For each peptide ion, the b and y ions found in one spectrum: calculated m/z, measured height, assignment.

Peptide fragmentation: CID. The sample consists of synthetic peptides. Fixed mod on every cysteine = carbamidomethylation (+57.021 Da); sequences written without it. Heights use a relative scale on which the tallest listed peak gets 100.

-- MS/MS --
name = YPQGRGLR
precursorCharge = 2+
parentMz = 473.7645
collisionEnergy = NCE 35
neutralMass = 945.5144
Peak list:
	175.12;41.9 [y1]
	251.17;1.2 [y4 2+]
	261.12;10.3 [b2]
	279.68;9.7 [y5 2+]
	288.20;3.4 [y2]
	343.71;23.8 [y6 2+]
	345.22;28.8 [y3]
	386.71;7.0 [b7 2+]
	389.18;7.4 [b3]
	392.23;100.0 [y7 2+]
	446.20;7.2 [b4]
	501.33;1.6 [y4]
	558.35;25.1 [y5]
	602.30;14.9 [b5]
	659.33;4.6 [b6]
	686.41;13.9 [y6]
	772.41;65.8 [b7]
	783.46;3.2 [y7]

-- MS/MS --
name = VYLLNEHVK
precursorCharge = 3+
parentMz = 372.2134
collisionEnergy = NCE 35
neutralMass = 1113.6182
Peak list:
	147.11;1.2 [y1]
	192.12;0.2 [y3 2+]
	246.18;1.2 [y2]
	263.14;19.8 [b2]
	313.67;1.4 [y5 2+]
	376.22;0.4 [b3]
	383.24;0.6 [y3]
	426.75;100.0 [y7 2+]
	435.23;0.4 [b7 2+]
	484.76;0.3 [b8 2+]
	489.31;0.2 [b4]
	508.28;53.2 [y8 2+]
	512.28;1.4 [y4]
	603.35;0.1 [b5]
	626.33;7.3 [y5]
	732.39;0.1 [b6]
	739.41;2.2 [y6]
	852.49;0.1 [y7]
	869.45;0.3 [b7]

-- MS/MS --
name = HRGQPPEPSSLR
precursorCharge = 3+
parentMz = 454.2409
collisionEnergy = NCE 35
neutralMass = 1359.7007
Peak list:
	144.61;0.1 [y2 2+]
	147.59;0.7 [b2 2+]
	175.12;1.3 [y1]
	176.10;0.1 [b3 2+]
	188.12;0.1 [y3 2+]
	231.64;0.7 [y4 2+]
	240.13;8.7 [b4 2+]
	280.16;32.2 [y5 2+]
	288.65;21.3 [b5 2+]
	294.17;3.2 [b2]
	337.18;15.9 [b6 2+]
	344.68;0.4 [y6 2+]
	351.19;1.1 [b3]
	375.24;3.7 [y3]
	393.21;9.2 [y7 2+]
	401.70;100.0 [b7 2+]
	441.74;72.0 [y8 2+]
	462.27;8.6 [y4]
	479.25;47.2 [b4]
	493.74;0.8 [b9 2+]
	534.28;0.2 [y10 2+]
	537.26;1.7 [b10 2+]
	559.32;82.1 [y5]
	576.30;2.8 [b5]
	593.80;1.8 [b11 2+]
	612.33;1.3 [y11 2+]
	673.35;0.9 [b6]
	688.36;6.8 [y6]
	785.42;12.1 [y7]
	802.40;12.3 [b7]
	882.47;2.5 [y8]
	986.48;0.1 [b9]
	1010.53;0.1 [y9]
	1067.55;0.1 [y10]
	1073.51;0.1 [b10]

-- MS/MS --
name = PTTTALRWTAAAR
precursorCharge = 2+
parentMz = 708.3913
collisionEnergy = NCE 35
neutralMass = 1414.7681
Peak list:
	199.11;0.4 [b2]
	246.16;5.0 [y2]
	300.16;8.6 [b3]
	317.19;5.8 [y3]
	338.18;3.3 [y6 2+]
	371.22;6.4 [b7 2+]
	388.23;18.1 [y4]
	401.20;3.8 [b4]
	416.23;5.7 [y7 2+]
	464.26;3.4 [b8 2+]
	472.24;13.5 [b5]
	489.28;16.9 [y5]
	508.29;10.5 [y9 2+]
	514.78;8.3 [b9 2+]
	550.30;10.8 [b10 2+]
	558.82;11.5 [y10 2+]
	585.32;10.9 [b6]
	609.34;13.9 [y11 2+]
	621.34;7.7 [b12 2+]
	659.86;7.7 [y12 2+]
	675.36;100.0 [y6]
	741.43;17.2 [b7]
	831.46;5.2 [y7]
	927.50;34.7 [b8]
	944.54;7.0 [y8]
	1015.58;3.0 [y9]
	1028.55;11.7 [b9]
	1099.59;21.5 [b10]
	1116.63;2.2 [y10]
	1170.63;11.9 [b11]
	1217.67;2.3 [y11]
	1241.66;45.9 [b12]
	1318.72;0.4 [y12]

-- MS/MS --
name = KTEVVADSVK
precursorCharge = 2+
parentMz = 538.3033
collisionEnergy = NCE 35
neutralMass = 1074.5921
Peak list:
	230.15;4.9 [b2]
	246.18;1.5 [y2]
	260.14;0.3 [y5 2+]
	333.21;34.8 [y3]
	359.19;3.3 [b3]
	359.21;3.3 [y7 2+]
	372.20;0.7 [b7 2+]
	415.72;4.4 [b8 2+]
	448.24;6.3 [y4]
	458.26;7.2 [b4]
	465.25;4.5 [b9 2+]
	474.26;1.0 [y9 2+]
	519.28;20.9 [y5]
	557.33;8.3 [b5]
	618.35;26.9 [y6]
	628.37;4.1 [b6]
	717.41;19.7 [y7]
	743.39;40.7 [b7]
	830.43;7.6 [b8]
	846.46;40.6 [y8]
	929.49;38.3 [b9]
	947.50;100.0 [y9]

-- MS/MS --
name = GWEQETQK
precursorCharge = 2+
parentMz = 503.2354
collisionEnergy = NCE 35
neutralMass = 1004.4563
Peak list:
	147.11;2.0 [y1]
	244.11;68.6 [b2]
	253.13;0.1 [y4 2+]
	275.17;4.1 [y2]
	373.15;17.6 [b3]
	376.22;16.5 [y3]
	381.69;4.4 [y6 2+]
	474.72;4.8 [y7 2+]
	505.26;0.1 [y4]
	630.25;9.2 [b5]
	633.32;50.2 [y5]
	731.30;4.2 [b6]
	762.36;100.0 [y6]
	859.36;12.7 [b7]

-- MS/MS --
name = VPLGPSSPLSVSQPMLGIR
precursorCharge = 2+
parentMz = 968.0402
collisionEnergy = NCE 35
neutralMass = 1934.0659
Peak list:
	288.20;1.5 [y2]
	310.21;1.1 [b3]
	345.22;6.1 [y3]
	367.23;4.6 [b4]
	458.31;3.2 [y4]
	464.29;2.8 [b5]
	544.30;2.4 [y10 2+]
	551.32;2.8 [b6]
	589.35;3.3 [y5]
	638.35;10.0 [b7]
	649.37;10.2 [y12 2+]
	686.40;62.5 [y6]
	692.88;2.9 [y13 2+]
	735.40;2.4 [b8]
	736.40;11.3 [y14 2+]
	784.93;13.4 [y15 2+]
	813.44;30.3 [y16 2+]
	814.46;15.7 [y7]
	848.49;8.1 [b9]
	869.98;11.1 [y17 2+]
	901.49;60.2 [y8]
	918.51;65.6 [y18 2+]
	935.52;11.0 [b10]
	1000.56;22.1 [y9]
	1034.59;13.7 [b11]
	1087.59;35.6 [y10]
	1121.62;3.4 [b12]
	1200.68;8.6 [y11]
	1249.68;16.9 [b13]
	1297.73;100.0 [y12]
	1346.73;0.7 [b14]
	1384.76;19.5 [y13]
	1471.79;4.9 [y14]
	1477.77;2.2 [b15]
	1568.85;16.2 [y15]
	1590.86;5.6 [b16]
	1625.87;11.7 [y16]
	1647.88;2.4 [b17]
	1738.95;8.5 [y17]
	1760.96;5.4 [b18]

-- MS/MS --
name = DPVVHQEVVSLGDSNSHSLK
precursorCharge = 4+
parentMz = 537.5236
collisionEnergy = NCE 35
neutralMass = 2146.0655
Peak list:
	162.10;0.1 [y4 3+]
	174.12;0.2 [y3 2+]
	191.11;0.3 [y5 3+]
	213.09;7.4 [b2]
	229.13;0.8 [y6 3+]
	258.14;0.9 [y7 3+]
	260.20;1.1 [y2]
	286.16;1.3 [y5 2+]
	296.48;0.8 [y8 3+]
	312.16;10.7 [b3]
	315.49;0.4 [y9 3+]
	338.67;1.7 [b6 2+]
	343.19;1.8 [y6 2+]
	347.23;2.9 [y3]
	353.18;1.5 [y10 3+]
	382.19;4.6 [y11 3+]
	386.70;9.0 [y7 2+]
	403.20;12.9 [b7 2+]
	411.22;4.3 [b4]
	415.21;8.7 [y12 3+]
	444.21;9.3 [y8 2+]
	448.24;1.7 [y13 3+]
	452.73;32.5 [b8 2+]
	472.73;59.7 [y9 2+]
	484.29;7.0 [y4]
	491.25;4.9 [y14 3+]
	502.26;17.9 [b9 2+]
	529.27;100.0 [y10 2+]
	545.78;2.0 [b10 2+]
	548.28;4.9 [b5]
	571.32;3.2 [y5]
	572.78;42.3 [y11 2+]
	602.32;4.3 [b11 2+]
	612.65;0.6 [y17 3+]
	622.32;35.1 [y12 2+]
	630.83;1.5 [b12 2+]
	645.67;42.5 [y18 3+]
	671.85;15.4 [y13 2+]
	676.34;1.9 [b6]
	678.02;8.8 [y19 3+]
	685.36;4.2 [y6]
	688.35;3.8 [b13 2+]
	731.86;1.5 [b14 2+]
	736.37;4.7 [y14 2+]
	772.39;2.3 [y7]
	800.40;7.9 [y15 2+]
	805.38;8.6 [b7]
	832.40;0.4 [b16 2+]
	868.93;2.1 [y16 2+]
	887.42;2.4 [y8]
	900.93;0.8 [b17 2+]
	904.45;11.7 [b8]
	918.47;0.4 [y17 2+]
	944.44;7.2 [y9]
	944.45;7.2 [b18 2+]
	1000.99;0.1 [b19 2+]
	1003.52;3.0 [b9]
	1016.53;0.1 [y19 2+]
	1057.53;0.5 [y10]
	1090.55;1.0 [b10]
	1144.56;0.4 [y11]
	1243.63;0.1 [y12]
	1260.66;0.1 [b12]

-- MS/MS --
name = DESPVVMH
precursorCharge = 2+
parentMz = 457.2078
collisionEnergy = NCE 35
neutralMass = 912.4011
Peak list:
	156.08;13.4 [y1]
	243.13;1.9 [y4 2+]
	245.08;67.6 [b2]
	287.12;6.2 [y2]
	291.66;9.5 [y5 2+]
	332.11;41.5 [b3]
	335.17;15.6 [y6 2+]
	386.19;7.0 [y3]
	399.69;1.8 [y7 2+]
	429.16;4.8 [b4]
	485.25;3.6 [y4]
	528.23;4.0 [b5]
	582.31;76.6 [y5]
	627.30;3.4 [b6]
	669.34;100.0 [y6]
	758.34;5.2 [b7]
	798.38;0.1 [y7]